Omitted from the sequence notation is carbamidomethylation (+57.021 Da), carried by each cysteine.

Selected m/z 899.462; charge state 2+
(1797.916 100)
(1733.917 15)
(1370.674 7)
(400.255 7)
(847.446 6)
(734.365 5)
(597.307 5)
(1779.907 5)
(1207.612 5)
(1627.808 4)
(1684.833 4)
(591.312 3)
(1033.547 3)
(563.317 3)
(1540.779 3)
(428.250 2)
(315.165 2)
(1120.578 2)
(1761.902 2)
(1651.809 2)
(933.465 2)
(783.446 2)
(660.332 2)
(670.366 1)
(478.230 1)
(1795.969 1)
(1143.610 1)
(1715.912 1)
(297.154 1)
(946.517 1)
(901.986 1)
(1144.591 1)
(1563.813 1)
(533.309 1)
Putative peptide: LGSGIYSSSVLHGM[Oxidation]VFK
Estimated probability: 99%
Mods: oxidation on M14 | Explained intensity: 86% | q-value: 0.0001 | Protein match: T-complex protein 1 subunit theta (Cct8, P42932) | Protein positions: 208-224 | Protein's organism: Mus musculus | Observed mass: 1796.909 Da | Termini: one end was not made by the enzyme | Order taken from the database: G13-F16
Peak identities: {"b4-H2O": 297.154, "b4": 315.165, "a5": 400.255, "b5": 428.250, "y5-CH4SO": 533.309, "a6": 563.317, "b6": 591.312, "y5": 597.307, "b7-H2O": 660.332, "y6-CH4SO": 670.366, "y6": 734.365, "y7-CH4SO": 783.446, "y7": 847.446, "b10-H2O": 933.465, "y8": 946.517, "y9": 1033.547, "y10": 1120.578, "y11-CH4SO": 1143.610, "y11": 1207.612, "y12": 1370.674, "y14": 1540.779, "y15-CH4SO": 1563.813, "y15": 1627.808, "b16": 1651.809, "y16": 1684.833, "precursor": 1797.916}

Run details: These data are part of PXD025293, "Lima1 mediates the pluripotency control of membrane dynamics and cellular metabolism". The analysed material came from Mus musculus. Conditions of this sample: treatment: proximity-dependent biotinylation of Lima1 interactors; extract: anti-biotin antibody enrichment of biotinylated peptides. Digestion enzyme: trypsin. The data come from timsTOF Pro. Peaks come from MaxQuant's processed lists, in which most multiply charged fragments are given as 1+.